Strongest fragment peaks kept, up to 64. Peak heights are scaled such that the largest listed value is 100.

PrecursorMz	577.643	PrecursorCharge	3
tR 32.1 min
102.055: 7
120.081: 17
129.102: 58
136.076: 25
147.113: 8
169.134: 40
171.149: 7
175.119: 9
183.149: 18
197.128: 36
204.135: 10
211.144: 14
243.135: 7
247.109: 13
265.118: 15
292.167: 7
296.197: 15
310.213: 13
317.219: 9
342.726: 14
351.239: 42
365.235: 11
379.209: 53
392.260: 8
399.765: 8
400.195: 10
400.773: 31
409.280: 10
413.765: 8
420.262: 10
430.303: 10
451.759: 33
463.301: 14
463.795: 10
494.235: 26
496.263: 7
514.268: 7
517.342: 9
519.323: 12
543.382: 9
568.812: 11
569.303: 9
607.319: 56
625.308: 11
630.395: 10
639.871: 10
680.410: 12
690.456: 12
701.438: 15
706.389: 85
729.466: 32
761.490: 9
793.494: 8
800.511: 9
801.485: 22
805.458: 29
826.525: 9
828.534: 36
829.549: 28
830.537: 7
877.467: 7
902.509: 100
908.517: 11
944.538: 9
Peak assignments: y1 at 147.113, y2 at 204.135, y3 at 317.219, y4 at 430.303, y5 at 543.382, y6 at 690.456, y7 at 761.490, b3 at 400.195, b5 at 625.308, y1-H2O at 129.102, a1 at 102.055, immonium F at 120.081
Best candidate: ERNPQTDEAFLLLGK - 0.90
Mods: none
Elemental formula: C76H123N21O25
Theoretical neutral mass: 1729.8999 Da
Intensity explained: 14%
Cleavages seen: 9 of 14
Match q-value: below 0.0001
Source protein: TPR domain protein (Celly_1384, F0RHU7)
Measured neutral mass: 1729.907 Da
Another precursor seems to contribute: KYKPIVVPVVIDGFR (3+), giving y1 at 175.119, b2 at 292.167, y3 at 379.209, b3 at 420.262, y4 at 494.235, y5 at 607.319, b5 at 630.395, y6 at 706.389, b6 at 729.466, y7 at 805.458, b7 at 828.534, y8 at 902.509

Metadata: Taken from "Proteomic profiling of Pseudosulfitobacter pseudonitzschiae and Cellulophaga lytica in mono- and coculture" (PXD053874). The study covers Cellulophaga lytica and Pseudosulfitobacter pseudonitzschiae. Conditions of this sample: material: cells from agar colonies; medium: RMAR agar (1.2% agar). The digest was prepared with trypsin. Instrument: Orbitrap Exploris 480; fragmentation: HCD.